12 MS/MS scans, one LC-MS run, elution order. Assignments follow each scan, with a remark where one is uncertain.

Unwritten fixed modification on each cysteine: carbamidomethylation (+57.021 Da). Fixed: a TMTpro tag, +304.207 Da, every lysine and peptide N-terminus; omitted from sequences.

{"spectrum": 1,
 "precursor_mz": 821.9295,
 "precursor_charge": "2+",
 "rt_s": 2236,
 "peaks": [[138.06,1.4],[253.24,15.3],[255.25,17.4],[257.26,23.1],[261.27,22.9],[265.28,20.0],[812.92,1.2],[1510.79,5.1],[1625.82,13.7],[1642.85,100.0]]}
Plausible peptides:
  SAGGEENKEN: toss-up, 60%
Neutral mass: 1641.844 Da
Fragment annotation:
m/z 1510.79: b9
m/z 812.92: precursor-H2O 2+
m/z 1642.85: precursor

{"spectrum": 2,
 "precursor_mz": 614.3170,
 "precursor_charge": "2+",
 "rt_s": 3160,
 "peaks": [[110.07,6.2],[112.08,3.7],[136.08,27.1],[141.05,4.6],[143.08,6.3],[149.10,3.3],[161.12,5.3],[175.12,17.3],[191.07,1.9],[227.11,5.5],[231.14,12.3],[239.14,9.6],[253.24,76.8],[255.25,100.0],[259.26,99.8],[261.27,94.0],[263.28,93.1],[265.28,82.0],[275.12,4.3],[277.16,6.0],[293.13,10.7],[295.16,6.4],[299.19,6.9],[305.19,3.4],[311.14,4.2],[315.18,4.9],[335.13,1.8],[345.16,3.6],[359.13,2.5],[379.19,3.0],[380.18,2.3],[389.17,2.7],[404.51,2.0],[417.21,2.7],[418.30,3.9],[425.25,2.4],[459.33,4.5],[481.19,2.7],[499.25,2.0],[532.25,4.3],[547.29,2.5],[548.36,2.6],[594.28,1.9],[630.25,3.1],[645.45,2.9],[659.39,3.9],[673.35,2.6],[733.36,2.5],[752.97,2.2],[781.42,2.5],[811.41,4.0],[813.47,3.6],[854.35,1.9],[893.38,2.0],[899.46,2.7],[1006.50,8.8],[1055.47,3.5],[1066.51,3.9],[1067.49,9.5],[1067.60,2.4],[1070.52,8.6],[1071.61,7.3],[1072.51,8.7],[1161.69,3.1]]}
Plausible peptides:
  LYDDNQR: long shot, 30%
Neutral mass: 1226.619 Da
Fragment annotation:
m/z 175.12: y1 +R
m/z 417.21: y3 +NQ
m/z 532.25: y4 +D
m/z 418.30: b1 +L
m/z 811.41: b4 +YDD
m/z 630.25: y5-NH3
m/z 136.08: immonium Y

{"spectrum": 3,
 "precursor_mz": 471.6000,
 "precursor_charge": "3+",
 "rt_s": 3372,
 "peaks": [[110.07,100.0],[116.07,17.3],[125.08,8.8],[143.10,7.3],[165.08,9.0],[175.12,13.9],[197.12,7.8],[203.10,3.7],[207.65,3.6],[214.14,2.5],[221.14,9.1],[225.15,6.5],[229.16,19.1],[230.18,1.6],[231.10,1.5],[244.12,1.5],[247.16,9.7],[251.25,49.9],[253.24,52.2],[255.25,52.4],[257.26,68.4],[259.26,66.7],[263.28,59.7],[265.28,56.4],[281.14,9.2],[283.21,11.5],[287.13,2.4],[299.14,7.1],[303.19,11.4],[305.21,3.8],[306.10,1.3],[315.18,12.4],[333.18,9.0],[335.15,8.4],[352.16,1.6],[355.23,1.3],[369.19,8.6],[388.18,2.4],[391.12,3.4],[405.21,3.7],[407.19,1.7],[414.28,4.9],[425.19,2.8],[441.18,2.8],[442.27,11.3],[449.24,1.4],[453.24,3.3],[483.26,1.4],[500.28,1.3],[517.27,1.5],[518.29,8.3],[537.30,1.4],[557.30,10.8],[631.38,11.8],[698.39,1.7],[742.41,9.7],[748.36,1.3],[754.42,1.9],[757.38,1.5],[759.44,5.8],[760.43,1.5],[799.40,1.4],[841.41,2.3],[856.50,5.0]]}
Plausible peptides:
  HDPQLLTER: very likely, 95%
Formula: C55[13C]7H102N16[15N]2O19
Neutral mass: 1411.778 Da
Cleavage: one end was not made by the enzyme
Fragment annotation:
m/z 175.12: y1 +R
m/z 405.21: y3 +TE
m/z 518.29: y4 +L
m/z 631.38: y5 +L
m/z 759.44: y6 +Q
m/z 856.50: y7 +P
m/z 442.27: b1 +H
m/z 557.30: b2 +D
m/z 287.13: y2-NH3
m/z 388.18: y3-NH3
m/z 500.28: y4-H2O
m/z 742.41: y6-NH3
m/z 414.28: a1
m/z 355.23: internal-QLL
m/z 110.07: immonium H
m/z 305.21: tag ion

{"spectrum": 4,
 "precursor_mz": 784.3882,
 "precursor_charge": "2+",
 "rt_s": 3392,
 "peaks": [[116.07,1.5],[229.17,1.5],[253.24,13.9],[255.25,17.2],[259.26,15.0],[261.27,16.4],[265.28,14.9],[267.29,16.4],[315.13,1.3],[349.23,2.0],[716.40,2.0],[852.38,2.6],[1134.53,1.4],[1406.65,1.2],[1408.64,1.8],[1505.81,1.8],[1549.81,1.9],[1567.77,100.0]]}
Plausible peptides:
  EGSCNPETLTR: toss-up, 60%
Neutral mass: 1566.762 Da
Fragment annotation:
m/z 716.40: y6
m/z 1134.53: y10
m/z 852.38: b5
m/z 1567.77: precursor

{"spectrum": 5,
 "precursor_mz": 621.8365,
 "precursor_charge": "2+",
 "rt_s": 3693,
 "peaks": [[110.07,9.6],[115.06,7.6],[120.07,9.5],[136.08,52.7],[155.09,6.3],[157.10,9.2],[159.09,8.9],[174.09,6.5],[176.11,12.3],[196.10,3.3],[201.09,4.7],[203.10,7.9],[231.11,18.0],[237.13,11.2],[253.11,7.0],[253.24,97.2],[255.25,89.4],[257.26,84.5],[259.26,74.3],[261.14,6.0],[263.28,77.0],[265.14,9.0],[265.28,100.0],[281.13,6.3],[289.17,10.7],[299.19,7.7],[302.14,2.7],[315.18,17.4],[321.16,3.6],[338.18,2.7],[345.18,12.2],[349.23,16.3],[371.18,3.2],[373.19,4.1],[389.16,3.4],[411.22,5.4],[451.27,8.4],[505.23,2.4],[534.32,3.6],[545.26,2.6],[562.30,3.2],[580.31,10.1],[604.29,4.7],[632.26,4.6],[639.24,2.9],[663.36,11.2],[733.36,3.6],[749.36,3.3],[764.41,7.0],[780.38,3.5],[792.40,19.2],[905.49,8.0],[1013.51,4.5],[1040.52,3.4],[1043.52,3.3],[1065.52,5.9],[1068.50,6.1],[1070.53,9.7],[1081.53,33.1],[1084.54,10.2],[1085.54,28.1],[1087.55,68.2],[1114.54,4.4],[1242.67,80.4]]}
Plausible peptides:
  GTAEELYR: likely, 70%
Neutral mass: 1241.658 Da
Fragment annotation:
m/z 338.18: y2 +YR
m/z 451.27: y3 +L
m/z 580.31: y4 +E
m/z 780.38: y6 +AE
m/z 534.32: b3 +GTA
m/z 663.36: b4 +E
m/z 792.40: b5 +E
m/z 905.49: b6 +L
m/z 562.30: y4-H2O
m/z 764.41: a5
m/z 1242.67: precursor
m/z 136.08: immonium Y

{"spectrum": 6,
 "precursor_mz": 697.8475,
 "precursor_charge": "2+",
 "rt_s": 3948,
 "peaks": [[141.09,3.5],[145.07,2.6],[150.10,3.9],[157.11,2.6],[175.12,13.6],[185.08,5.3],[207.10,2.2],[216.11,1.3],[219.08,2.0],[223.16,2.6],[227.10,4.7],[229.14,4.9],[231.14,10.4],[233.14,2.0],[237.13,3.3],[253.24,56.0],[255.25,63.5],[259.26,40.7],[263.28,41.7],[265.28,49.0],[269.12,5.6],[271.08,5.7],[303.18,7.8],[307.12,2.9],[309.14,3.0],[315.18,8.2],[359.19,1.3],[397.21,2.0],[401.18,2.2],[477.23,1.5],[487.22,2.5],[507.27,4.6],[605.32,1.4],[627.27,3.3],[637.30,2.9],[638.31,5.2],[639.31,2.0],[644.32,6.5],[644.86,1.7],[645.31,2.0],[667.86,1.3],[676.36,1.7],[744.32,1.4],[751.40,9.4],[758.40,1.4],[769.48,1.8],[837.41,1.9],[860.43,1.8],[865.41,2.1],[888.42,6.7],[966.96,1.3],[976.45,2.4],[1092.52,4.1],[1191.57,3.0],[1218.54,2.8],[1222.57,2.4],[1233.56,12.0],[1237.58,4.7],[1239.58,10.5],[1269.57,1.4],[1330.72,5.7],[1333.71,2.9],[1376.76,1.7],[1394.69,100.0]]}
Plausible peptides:
  SDMIPEDQR: toss-up, 60%
Neutral mass: 1393.680 Da
Fragment annotation:
m/z 175.12: y1 +R
m/z 303.18: y2 +Q
m/z 888.42: y7
m/z 507.27: b2 +SD
m/z 638.31: b3 +M
m/z 751.40: b4 +I
m/z 1092.52: b7 +PED
m/z 157.11: y1-H2O
m/z 401.18: y3-NH3
m/z 627.27: y5-NH3
m/z 1394.69: precursor

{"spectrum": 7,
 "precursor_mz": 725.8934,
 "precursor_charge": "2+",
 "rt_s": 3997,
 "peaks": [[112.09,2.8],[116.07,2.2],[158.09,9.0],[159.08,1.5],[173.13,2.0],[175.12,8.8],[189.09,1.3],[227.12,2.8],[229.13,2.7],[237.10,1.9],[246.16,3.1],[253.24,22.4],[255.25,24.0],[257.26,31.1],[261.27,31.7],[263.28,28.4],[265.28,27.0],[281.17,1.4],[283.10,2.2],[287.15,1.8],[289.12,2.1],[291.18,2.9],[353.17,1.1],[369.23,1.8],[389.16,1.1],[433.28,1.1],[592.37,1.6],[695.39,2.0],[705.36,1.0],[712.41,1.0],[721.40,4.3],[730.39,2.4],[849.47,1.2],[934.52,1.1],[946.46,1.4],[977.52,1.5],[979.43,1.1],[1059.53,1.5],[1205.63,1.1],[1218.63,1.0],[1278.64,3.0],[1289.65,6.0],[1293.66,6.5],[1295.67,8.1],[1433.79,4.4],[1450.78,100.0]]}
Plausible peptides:
  SLSEQQLDAR: very likely, 90%
Formula: C54[13C]7H104N16[15N]2O22
Protein: Sorting nexin-27 (Snx27, A0A2Z6LI68)
Neutral mass: 1449.772 Da
Cleavage: one end was not made by the enzyme
Fragment annotation:
m/z 175.12: y1 +R
m/z 246.16: y2 +A
m/z 730.39: y6
m/z 946.46: y8 +SE
m/z 1059.53: y9 +L
m/z 592.37: b3 +SLS
m/z 721.40: b4 +E
m/z 849.47: b5 +Q
m/z 977.52: b6 +Q
m/z 1205.63: b8 +LD
m/z 158.09: y1-NH3
m/z 229.13: y2-NH3
m/z 1450.78: precursor
m/z 112.09: immonium R-NH3

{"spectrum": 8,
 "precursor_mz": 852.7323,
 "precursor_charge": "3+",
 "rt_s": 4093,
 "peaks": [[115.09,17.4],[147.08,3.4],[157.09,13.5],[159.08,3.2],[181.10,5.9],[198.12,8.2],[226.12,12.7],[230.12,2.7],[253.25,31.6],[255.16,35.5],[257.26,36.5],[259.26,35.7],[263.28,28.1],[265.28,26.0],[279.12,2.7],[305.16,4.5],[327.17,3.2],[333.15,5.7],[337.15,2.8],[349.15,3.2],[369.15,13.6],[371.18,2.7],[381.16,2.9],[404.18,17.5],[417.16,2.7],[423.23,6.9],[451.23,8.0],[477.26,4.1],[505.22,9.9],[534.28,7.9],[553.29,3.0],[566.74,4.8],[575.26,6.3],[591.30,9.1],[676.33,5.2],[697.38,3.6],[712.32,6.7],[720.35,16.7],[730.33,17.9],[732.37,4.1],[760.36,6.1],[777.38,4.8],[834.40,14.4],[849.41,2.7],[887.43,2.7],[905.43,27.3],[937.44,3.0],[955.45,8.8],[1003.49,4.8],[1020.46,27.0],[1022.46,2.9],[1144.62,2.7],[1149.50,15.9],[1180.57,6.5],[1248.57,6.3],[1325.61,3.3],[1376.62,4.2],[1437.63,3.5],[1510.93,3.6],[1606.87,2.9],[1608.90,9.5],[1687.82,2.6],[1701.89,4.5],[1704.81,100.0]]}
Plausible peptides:
  DGGGENADEVQPQPQPQTPSSN: near certain, 99%
Formula: C98[13C]7H163N29[15N]2O43
Protein: Serine/threonine-protein phosphatase 2A 56 kDa regulatory subunit (Ppp2r5d, A0A8C2LXC9)
Neutral mass: 2555.175 Da
Cleavage: one end was not made by the enzyme
Fragment annotation:
m/z 404.18: y4
m/z 505.22: y5 +T
m/z 730.33: y7 +PQ
m/z 955.45: y9 +PQ
m/z 1180.57: y11 +PQ
m/z 477.26: b2 +DG
m/z 534.28: b3 +G
m/z 591.30: b4 +G
m/z 720.35: b5 +E
m/z 834.40: b6 +N
m/z 905.43: b7 +A
m/z 1020.46: b8 +D
m/z 1149.50: b9 +E
m/z 1248.57: b10 +V
m/z 1376.62: b11 +Q
m/z 712.32: y7-H2O
m/z 937.44: y9-H2O
m/z 887.43: b7-H2O
m/z 198.12: internal-QP-CO
m/z 226.12: internal-QP
m/z 327.17: internal-PQT
m/z 451.23: internal-QPQP

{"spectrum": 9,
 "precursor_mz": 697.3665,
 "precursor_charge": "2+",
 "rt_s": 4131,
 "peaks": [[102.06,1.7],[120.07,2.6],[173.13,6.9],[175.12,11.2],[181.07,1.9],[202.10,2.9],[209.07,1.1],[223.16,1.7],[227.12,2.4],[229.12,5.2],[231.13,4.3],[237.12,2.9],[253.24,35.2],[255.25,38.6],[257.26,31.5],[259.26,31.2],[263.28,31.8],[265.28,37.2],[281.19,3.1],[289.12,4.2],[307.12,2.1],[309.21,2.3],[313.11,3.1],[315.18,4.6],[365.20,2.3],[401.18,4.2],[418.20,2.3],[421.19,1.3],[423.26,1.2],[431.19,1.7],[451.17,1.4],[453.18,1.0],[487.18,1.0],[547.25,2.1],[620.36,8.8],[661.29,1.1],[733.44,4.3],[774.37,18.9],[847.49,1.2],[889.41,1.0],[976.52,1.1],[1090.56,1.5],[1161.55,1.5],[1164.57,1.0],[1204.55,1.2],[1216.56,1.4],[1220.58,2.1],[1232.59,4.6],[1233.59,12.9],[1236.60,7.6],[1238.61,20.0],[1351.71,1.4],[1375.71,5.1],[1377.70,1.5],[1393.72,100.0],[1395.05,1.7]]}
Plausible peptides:
  SLDLNENER: very likely, 90%
Formula: C51[13C]7H97N15[15N]2O22
Protein: Eukaryotic translation initiation factor 2 subunit 1 (Eif2s1, G3H1M4)
Neutral mass: 1392.718 Da
Cleavage: one end was not made by the enzyme
Fragment annotation:
m/z 175.12: y1 +R
m/z 418.20: y3 +NE
m/z 547.25: y4 +E
m/z 661.29: y5 +N
m/z 774.37: y6 +L
m/z 889.41: y7 +D
m/z 620.36: b3 +SLD
m/z 733.44: b4 +L
m/z 847.49: b5 +N
m/z 976.52: b6 +E
m/z 1090.56: b7 +N
m/z 401.18: y3-NH3
m/z 1393.72: precursor

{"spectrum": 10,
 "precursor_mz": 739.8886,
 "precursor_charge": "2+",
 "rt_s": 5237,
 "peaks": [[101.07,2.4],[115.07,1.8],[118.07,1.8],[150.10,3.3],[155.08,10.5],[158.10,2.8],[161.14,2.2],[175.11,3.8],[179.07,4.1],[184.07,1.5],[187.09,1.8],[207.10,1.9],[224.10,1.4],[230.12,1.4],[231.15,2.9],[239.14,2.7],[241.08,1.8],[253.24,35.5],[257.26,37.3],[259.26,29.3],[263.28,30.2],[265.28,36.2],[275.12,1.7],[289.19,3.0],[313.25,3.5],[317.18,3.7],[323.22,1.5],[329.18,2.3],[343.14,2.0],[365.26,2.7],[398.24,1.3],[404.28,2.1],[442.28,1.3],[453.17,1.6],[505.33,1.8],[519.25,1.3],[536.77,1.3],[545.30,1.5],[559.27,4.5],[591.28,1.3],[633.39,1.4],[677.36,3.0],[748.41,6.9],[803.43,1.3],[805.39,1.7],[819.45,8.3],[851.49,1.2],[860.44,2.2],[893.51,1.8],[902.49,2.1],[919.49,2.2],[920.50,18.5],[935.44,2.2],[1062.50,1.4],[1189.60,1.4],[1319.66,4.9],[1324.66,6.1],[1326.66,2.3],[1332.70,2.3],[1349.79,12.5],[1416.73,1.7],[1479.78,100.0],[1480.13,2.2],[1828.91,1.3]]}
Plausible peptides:
  VTQDATPGSALD: likely, 75%
Neutral mass: 1477.763 Da
Fragment annotation:
m/z 559.27: y6
m/z 404.28: b1 +V
m/z 505.33: b2 +T
m/z 633.39: b3 +Q
m/z 748.41: b4 +D
m/z 819.45: b5 +A
m/z 920.50: b6 +T
m/z 902.49: b6-H2O
m/z 101.07: immonium Q

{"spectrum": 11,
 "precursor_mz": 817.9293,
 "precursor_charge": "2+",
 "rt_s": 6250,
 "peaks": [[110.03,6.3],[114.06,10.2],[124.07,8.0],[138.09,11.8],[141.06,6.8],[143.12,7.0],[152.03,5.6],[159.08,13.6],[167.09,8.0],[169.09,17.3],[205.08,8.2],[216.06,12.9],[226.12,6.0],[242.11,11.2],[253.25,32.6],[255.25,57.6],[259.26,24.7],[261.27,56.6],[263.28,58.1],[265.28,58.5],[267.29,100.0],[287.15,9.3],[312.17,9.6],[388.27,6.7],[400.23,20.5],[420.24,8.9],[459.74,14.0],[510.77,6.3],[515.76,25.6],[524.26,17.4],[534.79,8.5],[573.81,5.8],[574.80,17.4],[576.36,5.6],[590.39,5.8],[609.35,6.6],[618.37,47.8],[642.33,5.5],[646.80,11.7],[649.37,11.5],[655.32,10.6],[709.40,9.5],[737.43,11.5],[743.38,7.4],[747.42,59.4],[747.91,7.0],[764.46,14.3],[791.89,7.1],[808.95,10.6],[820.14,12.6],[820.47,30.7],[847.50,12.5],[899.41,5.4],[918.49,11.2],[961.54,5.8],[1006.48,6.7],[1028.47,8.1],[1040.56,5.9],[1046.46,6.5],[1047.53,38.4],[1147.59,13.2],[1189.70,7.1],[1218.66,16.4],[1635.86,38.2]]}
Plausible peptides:
  DVVENGEVAGQTL: toss-up, 50%
Neutral mass: 1633.844 Da
Fragment annotation:
m/z 420.24: b1 +D
m/z 618.37: b3 +VV
m/z 747.42: b4 +E
m/z 918.49: b6 +NG
m/z 1047.53: b7 +E
m/z 590.39: a3

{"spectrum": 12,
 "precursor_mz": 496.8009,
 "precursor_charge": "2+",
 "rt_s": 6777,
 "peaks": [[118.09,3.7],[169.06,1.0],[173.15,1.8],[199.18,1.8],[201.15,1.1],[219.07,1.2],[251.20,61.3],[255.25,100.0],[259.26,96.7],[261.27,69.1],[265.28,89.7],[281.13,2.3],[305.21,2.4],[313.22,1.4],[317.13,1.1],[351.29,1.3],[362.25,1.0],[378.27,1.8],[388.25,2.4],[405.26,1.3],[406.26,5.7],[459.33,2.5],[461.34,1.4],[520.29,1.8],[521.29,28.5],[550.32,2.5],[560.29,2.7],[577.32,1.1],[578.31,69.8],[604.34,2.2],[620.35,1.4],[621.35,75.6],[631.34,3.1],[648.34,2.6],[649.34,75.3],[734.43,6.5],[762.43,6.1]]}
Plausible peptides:
  TDGALLV: near certain, 98%
Formula: C38[13C]7H78N8[15N]2O14
Neutral mass: 991.587 Da
Cleavage: one end was not made by the enzyme
Fragment annotation:
m/z 118.09: y1 +V
m/z 406.26: b1 +T
m/z 521.29: b2 +D
m/z 578.31: b3 +G
m/z 649.34: b4 +A
m/z 762.43: b5 +L
m/z 560.29: b3-H2O
m/z 631.34: b4-H2O
m/z 378.27: a1
m/z 550.32: a3
m/z 621.35: a4
m/z 734.43: a5
m/z 305.21: tag ion

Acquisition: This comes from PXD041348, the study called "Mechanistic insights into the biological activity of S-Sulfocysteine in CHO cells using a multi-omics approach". In terms of species, the sample is from Cricetulus griseus. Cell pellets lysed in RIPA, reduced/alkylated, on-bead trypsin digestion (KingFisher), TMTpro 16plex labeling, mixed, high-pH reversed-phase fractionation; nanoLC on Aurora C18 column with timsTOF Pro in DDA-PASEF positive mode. Cleavage enzyme: trypsin. MS/MS acquired on timsTOF Pro.